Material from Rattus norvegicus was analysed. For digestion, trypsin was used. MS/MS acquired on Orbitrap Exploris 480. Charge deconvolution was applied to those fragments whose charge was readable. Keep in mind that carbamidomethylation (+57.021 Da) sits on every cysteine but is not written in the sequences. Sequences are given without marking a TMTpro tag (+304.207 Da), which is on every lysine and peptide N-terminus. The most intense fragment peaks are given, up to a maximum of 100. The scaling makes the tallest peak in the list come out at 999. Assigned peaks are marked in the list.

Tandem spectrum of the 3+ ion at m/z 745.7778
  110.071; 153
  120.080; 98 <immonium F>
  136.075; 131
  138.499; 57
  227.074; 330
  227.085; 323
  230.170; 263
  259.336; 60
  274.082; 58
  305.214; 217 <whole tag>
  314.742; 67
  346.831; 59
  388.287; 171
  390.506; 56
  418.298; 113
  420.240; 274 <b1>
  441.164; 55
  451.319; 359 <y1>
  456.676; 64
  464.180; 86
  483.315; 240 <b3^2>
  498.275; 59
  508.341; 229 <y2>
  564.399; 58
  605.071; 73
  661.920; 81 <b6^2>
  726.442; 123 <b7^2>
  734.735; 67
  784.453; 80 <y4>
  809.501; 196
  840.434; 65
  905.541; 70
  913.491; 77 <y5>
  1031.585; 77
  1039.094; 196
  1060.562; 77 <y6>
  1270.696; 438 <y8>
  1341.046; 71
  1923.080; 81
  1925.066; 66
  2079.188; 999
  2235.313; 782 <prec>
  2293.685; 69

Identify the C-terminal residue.
Lysine, written K.

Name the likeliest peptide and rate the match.
DLKPLFEEFGK
Match confidence: secure

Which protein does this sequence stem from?
CUGBP Elav-like family member 4 (Celf4, A0A8I5ZKE7), residues 69 to 79.

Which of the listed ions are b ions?
b1, b3, b6 and b7.

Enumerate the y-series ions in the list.
y1, y2, y4, y5, y6 and y8.